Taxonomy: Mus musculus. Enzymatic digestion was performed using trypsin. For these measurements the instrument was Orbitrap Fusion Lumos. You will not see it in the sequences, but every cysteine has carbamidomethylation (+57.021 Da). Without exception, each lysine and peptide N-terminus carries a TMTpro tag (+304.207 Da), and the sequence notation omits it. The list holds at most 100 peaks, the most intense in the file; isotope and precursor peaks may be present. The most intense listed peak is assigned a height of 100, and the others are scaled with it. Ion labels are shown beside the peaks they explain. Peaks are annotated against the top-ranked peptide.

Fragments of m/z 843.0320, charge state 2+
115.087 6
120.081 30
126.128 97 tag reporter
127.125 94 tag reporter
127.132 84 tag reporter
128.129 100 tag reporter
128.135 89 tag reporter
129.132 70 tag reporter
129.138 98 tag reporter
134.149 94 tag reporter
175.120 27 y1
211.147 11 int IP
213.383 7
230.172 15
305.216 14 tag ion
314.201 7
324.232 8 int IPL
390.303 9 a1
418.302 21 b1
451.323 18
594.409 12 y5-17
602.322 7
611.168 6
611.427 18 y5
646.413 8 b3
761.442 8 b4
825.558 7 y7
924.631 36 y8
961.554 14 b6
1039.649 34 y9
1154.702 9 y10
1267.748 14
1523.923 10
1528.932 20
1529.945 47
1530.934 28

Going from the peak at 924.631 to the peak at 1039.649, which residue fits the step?
The observed gap, 115.018, agrees with the residue mass of aspartate (D), 115.027.

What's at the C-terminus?
Arginine (R).

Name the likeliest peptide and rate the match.
ILDDVTIPLLLR, 99%

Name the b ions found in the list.
b1, b3, b4 and b6.